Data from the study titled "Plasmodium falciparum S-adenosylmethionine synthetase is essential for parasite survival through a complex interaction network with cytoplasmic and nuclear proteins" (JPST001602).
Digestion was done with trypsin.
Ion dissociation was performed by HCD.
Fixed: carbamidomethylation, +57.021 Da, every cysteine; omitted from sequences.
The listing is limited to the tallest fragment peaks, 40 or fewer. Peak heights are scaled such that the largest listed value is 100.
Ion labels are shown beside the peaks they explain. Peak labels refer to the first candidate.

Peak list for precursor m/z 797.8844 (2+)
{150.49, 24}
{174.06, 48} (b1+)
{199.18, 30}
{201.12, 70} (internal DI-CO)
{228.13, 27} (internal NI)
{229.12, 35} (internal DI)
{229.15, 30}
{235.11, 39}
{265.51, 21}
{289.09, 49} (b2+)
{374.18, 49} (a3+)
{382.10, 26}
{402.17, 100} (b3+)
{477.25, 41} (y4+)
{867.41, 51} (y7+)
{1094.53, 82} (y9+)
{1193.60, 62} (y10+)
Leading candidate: [Acetyl]-MDIVNINFESGWK
P(correct): 0.99
Lower-ranked matches: -
Formula: C72H107N17O22S
Monoisotopic mass: 1593.7497 Da
Mass error: +2.8 ppm
Explained intensity: 78%
Bond coverage: 6 of 12
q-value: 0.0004
Observed mass: 1593.754 Da